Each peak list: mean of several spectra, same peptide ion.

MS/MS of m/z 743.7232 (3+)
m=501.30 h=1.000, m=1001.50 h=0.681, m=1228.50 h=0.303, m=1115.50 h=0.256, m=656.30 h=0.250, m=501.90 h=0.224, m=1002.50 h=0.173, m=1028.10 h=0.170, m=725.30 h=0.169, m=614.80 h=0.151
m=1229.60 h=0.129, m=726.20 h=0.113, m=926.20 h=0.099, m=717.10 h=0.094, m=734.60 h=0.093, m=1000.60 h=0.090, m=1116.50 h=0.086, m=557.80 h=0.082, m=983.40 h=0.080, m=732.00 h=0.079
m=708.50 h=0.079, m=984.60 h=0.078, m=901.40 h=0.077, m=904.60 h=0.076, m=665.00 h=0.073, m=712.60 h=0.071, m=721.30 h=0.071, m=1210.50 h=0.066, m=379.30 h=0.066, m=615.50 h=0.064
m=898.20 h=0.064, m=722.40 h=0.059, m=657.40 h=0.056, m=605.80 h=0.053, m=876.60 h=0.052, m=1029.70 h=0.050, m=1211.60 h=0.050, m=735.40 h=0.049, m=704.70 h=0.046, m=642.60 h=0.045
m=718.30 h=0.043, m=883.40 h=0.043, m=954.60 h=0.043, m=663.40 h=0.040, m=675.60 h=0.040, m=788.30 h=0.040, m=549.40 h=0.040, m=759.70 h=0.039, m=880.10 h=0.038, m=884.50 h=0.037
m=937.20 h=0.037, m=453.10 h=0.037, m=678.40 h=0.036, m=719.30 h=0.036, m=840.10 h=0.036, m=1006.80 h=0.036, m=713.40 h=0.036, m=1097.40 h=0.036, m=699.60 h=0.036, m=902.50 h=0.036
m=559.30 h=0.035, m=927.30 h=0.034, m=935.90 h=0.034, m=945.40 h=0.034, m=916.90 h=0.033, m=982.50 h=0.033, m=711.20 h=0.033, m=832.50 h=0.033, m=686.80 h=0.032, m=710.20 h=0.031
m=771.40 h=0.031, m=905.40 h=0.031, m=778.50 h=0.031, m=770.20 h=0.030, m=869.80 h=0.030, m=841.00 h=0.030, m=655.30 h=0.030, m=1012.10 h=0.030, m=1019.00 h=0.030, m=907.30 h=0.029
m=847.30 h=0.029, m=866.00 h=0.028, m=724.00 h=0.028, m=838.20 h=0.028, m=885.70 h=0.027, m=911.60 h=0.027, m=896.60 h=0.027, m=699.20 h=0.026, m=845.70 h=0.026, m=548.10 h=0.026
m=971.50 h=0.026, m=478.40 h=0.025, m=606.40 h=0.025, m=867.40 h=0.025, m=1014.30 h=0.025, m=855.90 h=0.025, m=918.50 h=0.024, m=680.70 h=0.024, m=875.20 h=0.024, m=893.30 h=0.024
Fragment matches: {"1001.50": "y9", "1228.50": "b12", "1115.50": "b11", "656.30": "y12-NH3^2+ or y12-H2O^2+", "1002.50": "y9 isotope", "1028.10": "b20^2+", "614.80": "b12^2+", "926.20": "b18^2+", "1000.60": "b10", "1116.50": "b11 isotope", "557.80": "y10^2+", "983.40": "y9-H2O", "901.40": "b9", "379.30": "y3", "788.30": "b8", "678.40": "y6", "902.50": "b9 isotope", "478.40": "y4"}
Possible identities:
1) EVGANGFIIVDLPPEEAVGFR	0.99
PTMs: none
Calculated mass: 2228.1477 Da
Intensity explained: 36%
Source protein: Tryptophan synthase (trp2, O13831)
Position in protein: 121-141

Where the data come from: The sample was obtained from Schizosaccharomyces pombe. Method used for fragmentation: CID. Fragment tolerance: 0.5 m/z.